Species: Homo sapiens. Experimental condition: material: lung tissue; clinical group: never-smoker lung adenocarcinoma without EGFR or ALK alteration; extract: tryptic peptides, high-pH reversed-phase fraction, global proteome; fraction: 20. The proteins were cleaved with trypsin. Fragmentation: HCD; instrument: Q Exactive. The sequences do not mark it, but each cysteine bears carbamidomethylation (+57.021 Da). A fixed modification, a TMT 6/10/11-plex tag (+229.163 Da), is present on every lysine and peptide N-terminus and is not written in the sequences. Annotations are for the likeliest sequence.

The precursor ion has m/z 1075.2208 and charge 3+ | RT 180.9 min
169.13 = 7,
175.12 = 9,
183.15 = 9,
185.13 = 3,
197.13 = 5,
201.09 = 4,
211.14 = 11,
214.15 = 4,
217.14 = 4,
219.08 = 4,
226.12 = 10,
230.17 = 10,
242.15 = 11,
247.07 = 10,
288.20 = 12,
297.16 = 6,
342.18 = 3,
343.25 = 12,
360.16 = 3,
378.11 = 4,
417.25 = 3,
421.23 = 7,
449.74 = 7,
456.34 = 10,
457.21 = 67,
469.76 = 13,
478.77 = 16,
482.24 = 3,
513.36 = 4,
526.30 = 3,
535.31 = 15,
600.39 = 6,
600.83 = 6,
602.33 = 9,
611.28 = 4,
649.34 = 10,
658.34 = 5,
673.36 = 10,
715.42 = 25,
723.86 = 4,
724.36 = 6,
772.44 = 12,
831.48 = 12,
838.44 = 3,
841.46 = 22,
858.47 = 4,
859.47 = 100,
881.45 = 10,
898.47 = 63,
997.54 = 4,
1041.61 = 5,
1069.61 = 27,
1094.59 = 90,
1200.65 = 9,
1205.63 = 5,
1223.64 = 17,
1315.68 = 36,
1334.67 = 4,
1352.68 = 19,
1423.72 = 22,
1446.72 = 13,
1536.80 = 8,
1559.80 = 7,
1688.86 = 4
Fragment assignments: 175.12 [y1] | 288.20 [y2] | 417.25 [y3] | 602.33 [y5] | 673.36 [y6] | 898.47 [y8] | 449.74 [y8 2+] | 997.54 [y9] | 1094.59 [y10] | 1223.64 [y11] | 1352.68 [y12] | 1423.72 [y13] | 1536.80 [y14] | 343.25 [b1] | 456.34 [b2] | 513.36 [b3] | 600.39 [b4] | 715.42 [b5] | 772.44 [b6] | 859.47 [b7] | 1069.61 [b9] | 1200.65 [b10] | 1315.68 [b11] | 1446.72 [b12] | 1559.80 [b13] | 881.45 [y8-NH3] | 1205.63 [y11-H2O] | 1334.67 [y12-H2O] | 841.46 [b7-H2O] | 831.48 [a7] | 1041.61 [a9] | 169.13 [internal PV-CO] | 183.15 [internal PL-CO] | 185.13 [internal LA] | 197.13 [internal PV] | 201.09 [internal AE] | 211.14 [internal PL] | 214.15 [internal LQ-CO] | 219.08 [internal MD-CO] | 226.12 [internal PQ] | 242.15 [internal LQ] | 247.07 [internal MD] | 297.16 [internal PQA] | 342.18 [internal PLM] | 360.16 [internal LMD] | 378.11 [internal MDM] | 457.21 [internal PLMD] | 482.24 [internal PQAGQ] | 611.28 [internal PQAGQE] | 230.17 [intact tag]
Candidate sequences:
* LLGSDGSPLMDMLQLAEEPVPQAGQELR (0.99)
Modified residues: only the fixed ones
Elemental formula: C136[13C]4H232N35[15N]O46S2
Calculated mass: 3222.6467 Da
Explained intensity: 89%